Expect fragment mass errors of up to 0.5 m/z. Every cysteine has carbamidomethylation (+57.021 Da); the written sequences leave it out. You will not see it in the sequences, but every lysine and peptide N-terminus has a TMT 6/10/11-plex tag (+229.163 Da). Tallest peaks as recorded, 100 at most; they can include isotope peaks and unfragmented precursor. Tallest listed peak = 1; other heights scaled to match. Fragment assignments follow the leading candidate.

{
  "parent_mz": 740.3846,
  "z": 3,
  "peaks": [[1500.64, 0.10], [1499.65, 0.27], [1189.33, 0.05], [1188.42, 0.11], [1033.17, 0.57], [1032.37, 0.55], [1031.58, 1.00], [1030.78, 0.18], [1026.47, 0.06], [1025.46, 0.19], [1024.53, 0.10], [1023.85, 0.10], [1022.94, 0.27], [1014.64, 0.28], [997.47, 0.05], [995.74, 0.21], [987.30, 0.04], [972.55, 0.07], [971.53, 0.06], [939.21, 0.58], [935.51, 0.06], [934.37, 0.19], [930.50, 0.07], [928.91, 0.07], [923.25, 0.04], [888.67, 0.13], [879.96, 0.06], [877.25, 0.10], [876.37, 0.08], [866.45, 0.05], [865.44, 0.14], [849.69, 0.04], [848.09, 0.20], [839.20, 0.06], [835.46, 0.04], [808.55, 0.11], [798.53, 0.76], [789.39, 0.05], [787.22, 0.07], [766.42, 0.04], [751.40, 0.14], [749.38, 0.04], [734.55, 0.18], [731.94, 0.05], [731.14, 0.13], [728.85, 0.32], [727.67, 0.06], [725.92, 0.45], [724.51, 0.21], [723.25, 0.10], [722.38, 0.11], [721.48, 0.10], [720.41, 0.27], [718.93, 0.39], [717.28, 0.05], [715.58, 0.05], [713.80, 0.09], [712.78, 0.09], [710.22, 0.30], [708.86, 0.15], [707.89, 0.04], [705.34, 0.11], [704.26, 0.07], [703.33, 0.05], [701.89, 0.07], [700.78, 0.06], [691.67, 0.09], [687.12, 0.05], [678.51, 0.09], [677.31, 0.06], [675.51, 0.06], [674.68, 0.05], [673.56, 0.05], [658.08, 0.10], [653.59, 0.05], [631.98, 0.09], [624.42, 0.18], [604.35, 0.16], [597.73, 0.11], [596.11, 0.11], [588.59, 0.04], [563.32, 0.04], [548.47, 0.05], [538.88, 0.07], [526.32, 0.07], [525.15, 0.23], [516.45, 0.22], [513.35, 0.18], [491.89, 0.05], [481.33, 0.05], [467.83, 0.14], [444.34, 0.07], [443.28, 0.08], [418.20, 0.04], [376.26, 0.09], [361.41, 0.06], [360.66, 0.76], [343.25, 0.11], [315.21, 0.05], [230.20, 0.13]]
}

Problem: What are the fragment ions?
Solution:
a1	315.21
b1	343.25
y4++	360.66
y5++	418.20
y6++	467.83
b6++	513.35
y7++	516.45
y8++	597.73
b3	604.35
y4	720.41
y4 isotope	721.48
y10-H2O++	725.92
b4	751.40
y11++	808.55
y5	835.46
b5	865.44
b5 isotope	866.45
y12++	888.67
b11++	928.91
y13++	939.21
b12++	972.55
a6	997.47
b13++	1022.94
b6	1025.46
b6 isotope	1026.47
y7	1031.58
b7	1188.42
b7 isotope	1189.33
b10	1499.65
b10 isotope	1500.64

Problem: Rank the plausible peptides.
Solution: ITCFNCYPVDKSTR
Chance of being right: 99%